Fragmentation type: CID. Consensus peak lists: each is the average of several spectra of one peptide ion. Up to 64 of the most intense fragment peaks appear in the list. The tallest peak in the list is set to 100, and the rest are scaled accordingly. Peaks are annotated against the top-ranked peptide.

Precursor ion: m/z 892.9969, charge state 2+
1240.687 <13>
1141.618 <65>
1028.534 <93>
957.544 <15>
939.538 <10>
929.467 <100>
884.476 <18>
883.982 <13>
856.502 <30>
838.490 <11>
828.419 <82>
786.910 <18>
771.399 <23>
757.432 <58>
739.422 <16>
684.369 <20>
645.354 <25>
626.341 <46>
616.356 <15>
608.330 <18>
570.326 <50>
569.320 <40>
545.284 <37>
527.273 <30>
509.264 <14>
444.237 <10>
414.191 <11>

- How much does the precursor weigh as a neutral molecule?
  1783.979 Da, which is the difference m/z − 1.00728 multiplied by 2.

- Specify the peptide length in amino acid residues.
  Length: 18 residues.

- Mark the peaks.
  570.33 [y5], 684.37 [y6 +N], 771.40 [y7 +S], 828.42 [y8 +G], 929.47 [y9 +T], 1028.53 [y10 +V], 1141.62 [y11 +I], 1240.69 [y12 +V], 786.91 [y16²⁺], 444.24 [b5], 545.28 [b6 +T], 757.43 [b8 +VI], 856.50 [b9 +V], 957.54 [b10 +T], 527.27 [b6-H2O], 626.34 [b7-H2O], 739.42 [b8-H2O], 838.49 [b9-H2O], 939.54 [b10-H2O], 883.98 [precursor-H2O²⁺], 884.48 [precursor-NH3²⁺]

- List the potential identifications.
  LVSGSTVIVTGSNPQLGR (99%)

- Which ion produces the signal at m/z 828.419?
  mz=828.419; ion=y8; description=the last 8 residues (GSNPQLGR), charge 1+